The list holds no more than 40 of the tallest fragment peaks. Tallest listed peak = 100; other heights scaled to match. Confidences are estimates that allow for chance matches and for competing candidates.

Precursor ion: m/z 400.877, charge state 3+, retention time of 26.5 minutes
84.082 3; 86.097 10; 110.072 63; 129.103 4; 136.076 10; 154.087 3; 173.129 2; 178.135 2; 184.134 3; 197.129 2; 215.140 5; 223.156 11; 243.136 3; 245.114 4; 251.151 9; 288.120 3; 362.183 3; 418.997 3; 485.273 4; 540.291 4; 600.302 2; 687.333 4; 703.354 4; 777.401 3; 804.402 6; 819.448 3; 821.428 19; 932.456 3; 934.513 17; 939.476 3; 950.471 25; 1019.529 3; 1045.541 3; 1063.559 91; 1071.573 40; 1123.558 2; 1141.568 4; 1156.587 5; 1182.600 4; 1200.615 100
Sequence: HLETYRRPE
Reliability: 99%
Modifications: none; Elemental formula: C52H81N17O16; Monoisotopic mass: 1199.6047 Da; Intensity explained: 76%; Bonds covered: 4 of 8; Protein match: Cytochrome c oxidase subunit 8A, mitochondrial (COX8A, P10176); Location: 61-69; Species: Homo sapiens; Precursor neutral mass: 1199.609 Da; Stretches of unproven order: T4-R7, P8-E9
Fragment matches: 1200.615 = precursor; 1063.559 = y(8); 110.072 = imm. H; 950.471 = y(7); 821.428 = y(6); 223.156 = a(2); 136.076 = imm. Y; 86.097 = imm. L/I; 251.151 = b(2); 804.402 = y(6)-NH3; 215.140 = int(LE-CO); 540.291 = y(4)-NH3; 703.354 = y(5)-NH3; 245.114 = y(2); 932.456 = y(7)-H2O; 939.476 = b(7)-NH3; 362.183 = b(3)-H2O; 1045.541 = y(8)-H2O; 243.136 = int(LE)

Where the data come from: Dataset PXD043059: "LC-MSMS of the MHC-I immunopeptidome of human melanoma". organism=Homo sapiens. Recorded for this sample: extract: MHC class I immunoprecipitated peptides. Protease digestion: not performed. Instrument for these spectra: orbitrap.